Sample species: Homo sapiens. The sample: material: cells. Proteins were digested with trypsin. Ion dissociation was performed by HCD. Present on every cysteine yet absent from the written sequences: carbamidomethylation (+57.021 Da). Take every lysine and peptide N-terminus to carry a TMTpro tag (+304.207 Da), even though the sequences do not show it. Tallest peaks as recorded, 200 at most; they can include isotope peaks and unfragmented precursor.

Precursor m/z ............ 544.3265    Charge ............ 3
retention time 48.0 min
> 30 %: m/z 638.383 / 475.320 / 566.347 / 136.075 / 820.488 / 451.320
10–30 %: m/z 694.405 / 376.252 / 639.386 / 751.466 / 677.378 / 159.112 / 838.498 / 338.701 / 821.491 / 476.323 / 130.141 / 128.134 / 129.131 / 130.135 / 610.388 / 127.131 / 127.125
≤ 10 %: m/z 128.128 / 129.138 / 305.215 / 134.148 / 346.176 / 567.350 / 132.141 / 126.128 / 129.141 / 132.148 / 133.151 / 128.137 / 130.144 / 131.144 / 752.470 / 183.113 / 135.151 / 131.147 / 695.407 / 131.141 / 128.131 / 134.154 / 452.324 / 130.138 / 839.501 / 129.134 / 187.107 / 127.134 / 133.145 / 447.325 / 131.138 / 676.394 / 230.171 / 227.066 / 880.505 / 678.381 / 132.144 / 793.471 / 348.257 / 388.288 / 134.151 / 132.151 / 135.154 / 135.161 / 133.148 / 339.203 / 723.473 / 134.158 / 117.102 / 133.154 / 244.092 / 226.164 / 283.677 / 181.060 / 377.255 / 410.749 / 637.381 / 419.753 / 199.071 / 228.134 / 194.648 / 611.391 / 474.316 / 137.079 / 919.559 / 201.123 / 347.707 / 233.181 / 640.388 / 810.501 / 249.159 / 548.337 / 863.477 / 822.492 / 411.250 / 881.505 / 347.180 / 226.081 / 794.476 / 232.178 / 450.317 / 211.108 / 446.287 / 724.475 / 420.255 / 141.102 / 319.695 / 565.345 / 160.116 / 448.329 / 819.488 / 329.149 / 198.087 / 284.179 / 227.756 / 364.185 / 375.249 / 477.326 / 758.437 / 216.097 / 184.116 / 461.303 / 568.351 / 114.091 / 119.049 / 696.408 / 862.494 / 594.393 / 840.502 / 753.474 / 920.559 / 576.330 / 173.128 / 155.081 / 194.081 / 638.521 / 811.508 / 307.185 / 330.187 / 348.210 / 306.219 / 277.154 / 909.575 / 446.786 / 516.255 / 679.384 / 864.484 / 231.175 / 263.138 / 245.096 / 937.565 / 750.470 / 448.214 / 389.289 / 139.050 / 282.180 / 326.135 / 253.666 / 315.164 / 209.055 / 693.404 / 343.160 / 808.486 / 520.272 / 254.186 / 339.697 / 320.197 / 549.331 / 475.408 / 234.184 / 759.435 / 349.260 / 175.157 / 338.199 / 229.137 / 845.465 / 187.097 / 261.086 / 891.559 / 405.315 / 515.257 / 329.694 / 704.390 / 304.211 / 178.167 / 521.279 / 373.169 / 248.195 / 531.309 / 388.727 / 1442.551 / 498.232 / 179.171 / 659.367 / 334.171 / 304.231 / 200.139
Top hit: AVYISVQDK, probability 99%
Mods: only the fixed ones | Calculated monoisotopic mass: 1629.9587 Da | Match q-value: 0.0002 | Source protein: Protein PBDC1 (PBDC1, Q9BVG4) | Residues: 157-165 | Organism: Homo sapiens | Measured neutral mass: 1629.958 Da
Labelled peaks:
126.128  reporter
127.125  reporter
127.131  reporter
127.134  reporter
128.128  reporter
128.131  reporter
128.134  reporter
128.137  reporter
129.131  reporter
129.134  reporter
129.138  reporter
129.141  reporter
130.135  reporter
130.138  reporter
130.141  reporter
130.144  reporter
131.138  reporter
131.141  reporter
131.144  reporter
131.147  reporter
132.141  reporter
132.144  reporter
132.148  reporter
132.151  reporter
133.145  reporter
133.148  reporter
133.151  reporter
133.154  reporter
134.148  reporter
134.151  reporter
134.154  reporter
134.158  reporter
135.151  reporter
135.154  reporter
135.161  reporter
136.075  imm(Y)
137.079  imm(Y) 13C
159.112  int SV-CO
160.116  int SV-CO 13C
173.128  int IS-CO
183.113  int IS-H2O
184.116  int IS-H2O 13C
187.107  int SV
200.139  int VQ-CO
201.123  int IS
216.097  int QD-CO
226.164  y1++
228.134  int VQ
229.137  int VQ 13C
244.092  int QD
245.096  int QD 13C
249.159  int YI-CO
263.138  int VY
277.154  int YI
283.677  y2++
284.179  y2++ 13C
305.215  intact tag
306.219  intact tag 13C
315.164  int SVQ
338.701  y3-H2O++
339.203  y3-H2O++ 13C
343.160  int VQD
346.176  int YIS-H2O
347.180  int YIS-H2O 13C
347.707  y3++
348.210  y3++ 13C
348.257  a1
349.260  a1 13C
364.185  int YIS
376.252  b1
377.255  b1 13C
388.727  y4-NH3++
447.325  a2
448.329  a2 13C
451.320  y1
452.324  y1 13C
475.320  b2
476.323  b2 13C
477.326  b2 13C2
548.337  y2-H2O
566.347  y2
567.350  y2 13C
568.351  y2 13C2
610.388  a3
611.391  a3 13C
638.383  b3
639.386  b3 13C
640.388  b3 13C2
676.394  y3-H2O
677.378  y3-NH3
678.381  y3-NH3 13C
679.384  y3-NH3 13C2
694.405  y3
695.407  y3 13C
696.408  y3 13C2
723.473  a4
724.475  a4 13C
751.466  b4
752.470  b4 13C
753.474  b4 13C2
793.471  y4
794.476  y4 13C
810.501  a5
811.508  a5 13C
820.488  b5-H2O
821.491  b5-H2O 13C
822.492  b5-H2O 13C2
838.498  b5
839.501  b5 13C
840.502  b5 13C2
862.494  y5-H2O
863.477  y5-NH3
864.484  y5-NH3 13C
880.505  y5
881.505  y5 13C
909.575  a6
919.559  b6-H2O
920.559  b6-H2O 13C
937.565  b6